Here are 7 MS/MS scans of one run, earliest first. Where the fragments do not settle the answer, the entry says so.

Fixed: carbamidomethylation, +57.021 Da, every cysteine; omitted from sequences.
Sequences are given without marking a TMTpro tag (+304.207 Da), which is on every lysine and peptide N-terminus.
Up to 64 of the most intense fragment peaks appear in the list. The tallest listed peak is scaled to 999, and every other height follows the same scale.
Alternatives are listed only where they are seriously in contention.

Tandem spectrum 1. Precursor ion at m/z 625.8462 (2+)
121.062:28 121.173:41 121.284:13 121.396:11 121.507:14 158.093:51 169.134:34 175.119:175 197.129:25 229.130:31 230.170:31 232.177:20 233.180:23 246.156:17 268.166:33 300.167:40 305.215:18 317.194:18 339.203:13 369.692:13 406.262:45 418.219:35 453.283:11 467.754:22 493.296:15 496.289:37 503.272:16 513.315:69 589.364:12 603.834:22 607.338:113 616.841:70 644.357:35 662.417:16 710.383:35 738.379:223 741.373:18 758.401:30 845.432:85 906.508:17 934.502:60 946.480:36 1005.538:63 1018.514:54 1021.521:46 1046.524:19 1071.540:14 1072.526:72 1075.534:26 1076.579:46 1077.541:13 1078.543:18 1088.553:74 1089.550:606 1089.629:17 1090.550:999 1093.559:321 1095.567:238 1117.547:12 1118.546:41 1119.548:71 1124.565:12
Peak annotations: 175.119 (y_1 +R), 246.156 (y_2 +A), 317.194 (y_3 +A), 513.315 (y_5 +PV), 644.357 (y_6 +M), 758.401 (y_7 +N), 845.432 (y_8 +S), 406.262 (b_1 +T), 493.296 (b_2 +S), 607.338 (b_3 +N), 738.379 (b_4 +M), 934.502 (b_6 +PV), 1005.538 (b_7 +A), 1076.579 (b_8 +A), 158.093 (y_1-NH3), 229.130 (y_2-NH3), 300.167 (y_3-NH3), 496.289 (y_5-NH3), 741.373 (y_7-NH3), 710.383 (a_4), 906.508 (a_6), 616.841 (parent-H2O²⁺), 268.166 (int. PVA), 339.203 (int. PVAA), 305.215 (intact tag)
Top candidate: TSNMPVAAR (prob. 0.99)

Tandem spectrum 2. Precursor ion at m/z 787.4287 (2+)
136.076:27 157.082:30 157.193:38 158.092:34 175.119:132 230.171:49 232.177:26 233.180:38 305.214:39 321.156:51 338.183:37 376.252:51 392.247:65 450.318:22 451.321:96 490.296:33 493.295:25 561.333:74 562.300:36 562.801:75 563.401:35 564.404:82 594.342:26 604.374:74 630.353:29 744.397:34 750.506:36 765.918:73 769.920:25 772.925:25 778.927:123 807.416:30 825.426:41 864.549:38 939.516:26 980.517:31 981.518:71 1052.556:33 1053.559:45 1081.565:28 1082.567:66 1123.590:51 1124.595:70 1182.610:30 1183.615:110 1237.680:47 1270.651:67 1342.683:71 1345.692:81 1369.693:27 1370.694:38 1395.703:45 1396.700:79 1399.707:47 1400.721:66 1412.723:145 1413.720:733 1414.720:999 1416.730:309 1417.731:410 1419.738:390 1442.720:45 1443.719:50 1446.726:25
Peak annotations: 175.119 (y_1 +R), 338.183 (y_2 +Y), 980.517 (y_9), 1081.565 (y_10 +T), 1182.610 (y_11 +T), 392.247 (b_1 +S), 493.295 (b_2 +T), 594.342 (b_3 +T), 825.426 (b_6 +GSS), 1052.556 (b_8 +LN), 1123.590 (b_9 +A), 158.092 (y_1-NH3), 321.156 (y_2-NH3), 807.416 (b_6-H2O), 136.076 (immonium Y), 305.214 (intact tag), 1124.595 (b_9+i)
Top candidate: STTGSSLNAIYR (prob. 0.90)

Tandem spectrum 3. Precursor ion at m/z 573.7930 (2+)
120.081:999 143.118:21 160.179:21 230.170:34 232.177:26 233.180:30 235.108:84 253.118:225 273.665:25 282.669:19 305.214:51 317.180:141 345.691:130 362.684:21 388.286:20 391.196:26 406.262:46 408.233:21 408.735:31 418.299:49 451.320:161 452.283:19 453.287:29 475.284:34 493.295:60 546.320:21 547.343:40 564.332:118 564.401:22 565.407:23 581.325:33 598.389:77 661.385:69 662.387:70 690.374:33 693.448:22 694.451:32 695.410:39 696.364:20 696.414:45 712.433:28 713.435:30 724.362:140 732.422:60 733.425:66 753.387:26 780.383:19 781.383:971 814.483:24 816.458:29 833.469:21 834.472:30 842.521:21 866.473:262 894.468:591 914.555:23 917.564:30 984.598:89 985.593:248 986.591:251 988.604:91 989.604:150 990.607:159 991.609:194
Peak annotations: 253.118 (y_2 +FS), 406.262 (b_1 +T), 493.295 (b_2 +S), 564.332 (b_3 +A), 724.362 (b_4 +C), 781.383 (b_5 +G), 894.468 (b_6 +L), 235.108 (y_2-H2O), 475.284 (b_2-H2O), 546.320 (b_3-H2O), 696.364 (a_4), 753.387 (a_5), 866.473 (a_6), 120.081 (immonium F), 305.214 (intact tag)
Top candidate: TSACGLFS (prob. 0.99)

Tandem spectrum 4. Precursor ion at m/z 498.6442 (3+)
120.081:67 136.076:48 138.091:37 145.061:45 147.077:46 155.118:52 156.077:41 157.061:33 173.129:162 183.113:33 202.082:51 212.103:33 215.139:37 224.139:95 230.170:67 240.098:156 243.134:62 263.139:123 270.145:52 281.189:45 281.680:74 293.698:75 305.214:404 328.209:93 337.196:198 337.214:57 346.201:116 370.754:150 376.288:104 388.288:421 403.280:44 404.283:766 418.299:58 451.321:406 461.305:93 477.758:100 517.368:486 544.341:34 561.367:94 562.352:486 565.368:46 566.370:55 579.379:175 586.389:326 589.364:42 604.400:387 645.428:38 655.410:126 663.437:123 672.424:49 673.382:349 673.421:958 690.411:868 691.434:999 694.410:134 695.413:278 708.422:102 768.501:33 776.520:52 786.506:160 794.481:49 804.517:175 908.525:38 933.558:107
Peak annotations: nothing assigned
Top candidate: unknown

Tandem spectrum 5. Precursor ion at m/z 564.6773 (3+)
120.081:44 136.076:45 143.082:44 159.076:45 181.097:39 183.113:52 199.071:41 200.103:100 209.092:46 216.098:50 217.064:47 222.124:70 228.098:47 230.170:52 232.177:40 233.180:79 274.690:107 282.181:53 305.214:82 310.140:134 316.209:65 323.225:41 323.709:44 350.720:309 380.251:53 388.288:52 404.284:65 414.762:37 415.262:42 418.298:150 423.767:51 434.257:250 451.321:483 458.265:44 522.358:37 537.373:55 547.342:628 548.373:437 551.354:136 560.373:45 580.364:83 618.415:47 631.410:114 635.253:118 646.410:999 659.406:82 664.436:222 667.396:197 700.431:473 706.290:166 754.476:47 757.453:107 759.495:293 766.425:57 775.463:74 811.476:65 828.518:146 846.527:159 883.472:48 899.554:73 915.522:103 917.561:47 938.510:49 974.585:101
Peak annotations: 451.321 (y_1 +K), 548.373 (y_2 +P), 274.690 (y_2²⁺), 631.410 (y_3 +T[Dehydrated]), 316.209 (y_3²⁺), 775.463 (y_5 +GS), 434.257 (b_1 +E), 547.342 (b_2 +I), 646.410 (b_3 +V), 759.495 (b_4 +L), 846.527 (b_5 +S), 917.561 (b_6 +A), 974.585 (b_7 +G), 700.431 (y_4-H2O), 350.720 (y_4-H2O²⁺), 757.453 (y_5-H2O), 915.522 (y_7-H2O), 458.265 (y_7-H2O²⁺), 828.518 (b_5-H2O), 899.554 (b_6-H2O), 618.415 (a_3), 159.076 (int. SA), 181.097 (int. T[Dehydrated]P), 216.098 (int. SAG), 228.098 (int. GST[Dehydrated]), 305.214 (intact tag)
Top candidate: EIVLSAGST[Dehydrated]PK (prob. 0.85); alternatively something unlisted (prob. 0.15)

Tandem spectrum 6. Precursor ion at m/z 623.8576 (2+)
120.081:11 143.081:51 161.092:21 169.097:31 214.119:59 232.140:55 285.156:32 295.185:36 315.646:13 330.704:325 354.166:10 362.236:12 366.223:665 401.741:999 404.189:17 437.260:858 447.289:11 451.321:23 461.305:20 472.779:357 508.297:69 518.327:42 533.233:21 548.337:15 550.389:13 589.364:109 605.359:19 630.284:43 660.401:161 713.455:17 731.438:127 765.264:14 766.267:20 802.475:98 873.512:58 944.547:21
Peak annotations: 161.092 (y_2 +AA), 447.289 (b_2 +AA), 518.327 (b_3 +A), 589.364 (b_4 +A), 660.401 (b_5 +A), 731.438 (b_6 +A), 802.475 (b_7 +A), 873.512 (b_8 +A), 944.547 (b_9 +A), 143.081 (y_2-H2O), 214.119 (y_3-H2O), 285.156 (y_4-H2O)
Top candidate: AAAAAAAAAAAAA (prob. 0.90)

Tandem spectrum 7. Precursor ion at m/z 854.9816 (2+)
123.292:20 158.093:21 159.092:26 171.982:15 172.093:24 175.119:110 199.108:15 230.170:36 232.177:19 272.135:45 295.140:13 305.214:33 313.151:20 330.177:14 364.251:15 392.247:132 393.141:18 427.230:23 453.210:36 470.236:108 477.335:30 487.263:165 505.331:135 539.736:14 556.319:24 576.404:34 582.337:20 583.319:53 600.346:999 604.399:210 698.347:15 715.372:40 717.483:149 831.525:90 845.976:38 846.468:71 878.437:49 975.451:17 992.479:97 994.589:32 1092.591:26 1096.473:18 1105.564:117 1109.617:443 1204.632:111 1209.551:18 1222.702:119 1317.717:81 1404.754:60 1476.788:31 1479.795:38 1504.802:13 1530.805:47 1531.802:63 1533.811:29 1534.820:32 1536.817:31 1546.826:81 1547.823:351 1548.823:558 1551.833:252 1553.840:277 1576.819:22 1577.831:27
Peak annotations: 175.119 (y_1 +R), 487.263 (y_4 +PTN), 600.346 (y_5 +L), 715.372 (y_6 +D), 878.437 (y_7 +Y), 992.479 (y_8 +N), 1105.564 (y_9 +I), 1204.632 (y_10 +V), 1317.717 (y_11 +L), 392.247 (b_1 +S), 505.331 (b_2 +L), 604.399 (b_3 +V), 717.483 (b_4 +I), 831.525 (b_5 +N), 994.589 (b_6 +Y), 1109.617 (b_7 +D), 1222.702 (b_8 +L), 158.093 (y_1-NH3), 272.135 (y_2-NH3), 470.236 (y_4-NH3), 582.337 (y_5-H2O), 583.319 (y_5-NH3), 698.347 (y_6-NH3), 975.451 (y_8-NH3), 1092.591 (b_7-NH3), 364.251 (a_1), 477.335 (a_2), 576.404 (a_3), 845.976 (parent-H2O²⁺), 846.468 (parent-NH3²⁺), 199.108 (int. PT), 295.140 (int. PTN-H2O), 313.151 (int. PTN), 393.141 (int. NYD), 305.214 (intact tag)
Top candidate: SLVINYDLPTNR (prob. 0.99)

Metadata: Organism of origin: Mus musculus. Recorded for this sample: extract: streptavidin-enriched biotinylated proteins; fraction: fraction 7. Proteins were cut into peptides with trypsin. The fragments were produced by HCD.